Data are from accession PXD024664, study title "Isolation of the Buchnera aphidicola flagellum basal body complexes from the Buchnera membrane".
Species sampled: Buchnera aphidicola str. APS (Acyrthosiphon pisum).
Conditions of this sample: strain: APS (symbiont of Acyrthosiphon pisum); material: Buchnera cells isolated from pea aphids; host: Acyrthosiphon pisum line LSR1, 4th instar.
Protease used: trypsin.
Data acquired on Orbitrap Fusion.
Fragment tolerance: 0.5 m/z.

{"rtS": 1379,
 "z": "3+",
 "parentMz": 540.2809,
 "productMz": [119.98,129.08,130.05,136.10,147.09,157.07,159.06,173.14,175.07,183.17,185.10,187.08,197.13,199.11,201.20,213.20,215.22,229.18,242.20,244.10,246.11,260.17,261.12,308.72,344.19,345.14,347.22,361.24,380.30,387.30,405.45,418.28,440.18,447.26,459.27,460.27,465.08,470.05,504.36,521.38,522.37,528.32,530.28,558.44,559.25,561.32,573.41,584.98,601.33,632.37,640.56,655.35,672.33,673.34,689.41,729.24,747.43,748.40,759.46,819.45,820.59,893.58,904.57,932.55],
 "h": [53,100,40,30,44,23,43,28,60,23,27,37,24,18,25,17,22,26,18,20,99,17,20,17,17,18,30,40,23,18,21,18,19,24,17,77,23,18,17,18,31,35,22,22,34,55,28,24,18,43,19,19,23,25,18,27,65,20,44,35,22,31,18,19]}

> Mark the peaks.
175.07 is y1 +R | 246.11 is y2 +A | 361.24 is y3 +D | 460.27 is y4 +V | 561.32 is y5 +T | 632.37 is y6 +A | 747.43 is y7 +D | 689.41 is y13++ | 242.20 is b2 +IK | 759.46 is b7 | 380.30 is b7++ | 229.18 is y2-NH3 | 344.19 is y3-NH3 | 528.32 is b5-NH3 | 748.40 is y7 M+1

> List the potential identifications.
1. IKSESVDIDATVDAR: 99%

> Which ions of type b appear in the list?
b2 and b7.